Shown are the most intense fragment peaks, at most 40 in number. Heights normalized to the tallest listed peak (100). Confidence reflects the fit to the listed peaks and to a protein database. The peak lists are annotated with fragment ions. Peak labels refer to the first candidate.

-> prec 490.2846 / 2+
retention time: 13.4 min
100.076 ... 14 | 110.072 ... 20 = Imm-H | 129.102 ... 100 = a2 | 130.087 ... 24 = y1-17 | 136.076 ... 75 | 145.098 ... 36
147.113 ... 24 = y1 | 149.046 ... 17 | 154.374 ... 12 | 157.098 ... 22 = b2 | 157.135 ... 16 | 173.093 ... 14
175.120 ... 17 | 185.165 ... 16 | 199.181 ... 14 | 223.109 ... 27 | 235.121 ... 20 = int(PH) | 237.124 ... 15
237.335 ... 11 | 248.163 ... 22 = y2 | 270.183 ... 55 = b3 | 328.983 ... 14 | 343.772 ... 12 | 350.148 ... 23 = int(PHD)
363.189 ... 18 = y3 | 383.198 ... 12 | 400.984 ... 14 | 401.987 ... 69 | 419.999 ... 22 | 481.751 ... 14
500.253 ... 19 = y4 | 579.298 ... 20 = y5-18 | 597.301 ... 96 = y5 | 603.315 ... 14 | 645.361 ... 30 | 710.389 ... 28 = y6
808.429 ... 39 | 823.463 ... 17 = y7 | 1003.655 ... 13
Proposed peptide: GVILPHDTK (99%)
Mods: none | Molecular formula: C44H74N12O13 | Monoisotopic mass: 978.5498 Da | Share of listed intensity explained: 49% | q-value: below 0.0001 | Protein's organism: Saccharomyces cerevisiae | Measured neutral mass: 978.555 Da

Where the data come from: Species of origin: Saccharomyces cerevisiae. Experimental condition: material: mitochondria; genotype: wild type; method: Orbitrap Exploris 480, DDA positive mode. Proteins were cut into peptides with trypsin. Method used for fragmentation: HCD.